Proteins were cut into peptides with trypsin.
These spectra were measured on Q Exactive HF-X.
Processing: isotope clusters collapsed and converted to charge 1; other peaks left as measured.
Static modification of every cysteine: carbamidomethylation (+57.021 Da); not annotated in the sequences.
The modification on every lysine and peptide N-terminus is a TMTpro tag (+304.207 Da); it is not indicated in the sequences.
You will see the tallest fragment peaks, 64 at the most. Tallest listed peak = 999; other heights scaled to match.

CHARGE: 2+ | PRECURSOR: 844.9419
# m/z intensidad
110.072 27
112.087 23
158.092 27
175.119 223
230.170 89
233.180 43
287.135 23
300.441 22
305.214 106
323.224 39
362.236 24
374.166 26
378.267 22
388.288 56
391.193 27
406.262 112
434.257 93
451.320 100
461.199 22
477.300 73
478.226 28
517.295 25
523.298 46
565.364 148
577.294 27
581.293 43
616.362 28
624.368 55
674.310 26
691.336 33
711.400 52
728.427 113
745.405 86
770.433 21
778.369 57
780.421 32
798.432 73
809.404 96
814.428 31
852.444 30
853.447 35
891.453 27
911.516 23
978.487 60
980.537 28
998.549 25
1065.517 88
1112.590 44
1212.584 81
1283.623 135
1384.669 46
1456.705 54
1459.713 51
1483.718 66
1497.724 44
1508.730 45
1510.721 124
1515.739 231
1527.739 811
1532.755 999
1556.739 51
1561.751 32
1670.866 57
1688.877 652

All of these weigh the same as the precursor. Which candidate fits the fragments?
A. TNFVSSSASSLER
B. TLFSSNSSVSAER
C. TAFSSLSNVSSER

TAFSSLSNVSSER, candidate C. Totals of matched b and y ions: 3 for A, 3 for B and 19 for C.

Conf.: 0.99
Explained peaks: R-17 immonium at 112.087 | y1-17 at 158.092 | y1 at 175.119 | y2-17 at 287.135 | intact tag at 305.214 | y3-17 at 374.166 | a1 at 378.267 | y3 at 391.193 | b1 at 406.262 | y4-17 at 461.199 | b2 at 477.300 | y4 at 478.226 | y5 at 577.294 | b3 at 624.368 | y6-17 at 674.310 | y6 at 691.336 | b4 at 711.400 | a5 at 770.433 | y7 at 778.369 | b5-18 at 780.421 | b5 at 798.432 | y8 at 891.453 | b6 at 911.516 | y9 at 978.487 | b7-18 at 980.537 | b7 at 998.549 | y10 at 1065.517 | b8 at 1112.590 | y11 at 1212.584 | y12 at 1283.623 | p at 1688.877